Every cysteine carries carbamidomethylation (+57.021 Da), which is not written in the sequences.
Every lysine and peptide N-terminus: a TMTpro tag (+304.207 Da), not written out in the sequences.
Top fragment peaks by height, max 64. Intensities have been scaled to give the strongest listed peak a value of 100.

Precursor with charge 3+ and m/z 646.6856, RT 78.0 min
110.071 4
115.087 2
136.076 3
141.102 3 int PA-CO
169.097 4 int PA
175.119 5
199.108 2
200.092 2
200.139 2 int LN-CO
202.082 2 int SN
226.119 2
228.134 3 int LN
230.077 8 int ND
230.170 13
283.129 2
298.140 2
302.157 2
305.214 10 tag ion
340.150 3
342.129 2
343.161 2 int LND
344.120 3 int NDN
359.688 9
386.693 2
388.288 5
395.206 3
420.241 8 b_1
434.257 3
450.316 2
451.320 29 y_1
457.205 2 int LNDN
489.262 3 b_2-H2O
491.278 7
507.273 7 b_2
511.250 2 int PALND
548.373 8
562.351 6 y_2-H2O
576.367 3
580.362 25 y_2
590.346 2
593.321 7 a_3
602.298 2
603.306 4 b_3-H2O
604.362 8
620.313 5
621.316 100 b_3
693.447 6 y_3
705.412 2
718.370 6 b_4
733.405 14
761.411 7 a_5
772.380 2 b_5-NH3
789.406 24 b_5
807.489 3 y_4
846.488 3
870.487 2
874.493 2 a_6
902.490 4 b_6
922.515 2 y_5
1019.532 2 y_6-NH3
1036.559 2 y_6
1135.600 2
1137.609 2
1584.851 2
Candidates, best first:
1. N(deam)SNPALNDNLEK (firm, 99%)
PTMs: deamidation on N1 | Molecular formula: C70[13C]14H138N18[15N]4O29 | Theoretical neutral mass: 1937.0351 Da | Mass error: -0.1 ppm | Share of listed intensity explained: 69% | Backbone bonds with an ion: 11 of 11 | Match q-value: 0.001 | Source protein: Chloride intracellular channel protein 1 (CLIC1, O00299) | Protein's organism: Homo sapiens

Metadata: Material from Homo sapiens was analysed. The proteins were cleaved with trypsin. Note that the data were acquired on Orbitrap Exploris 480 with HCD fragmentation.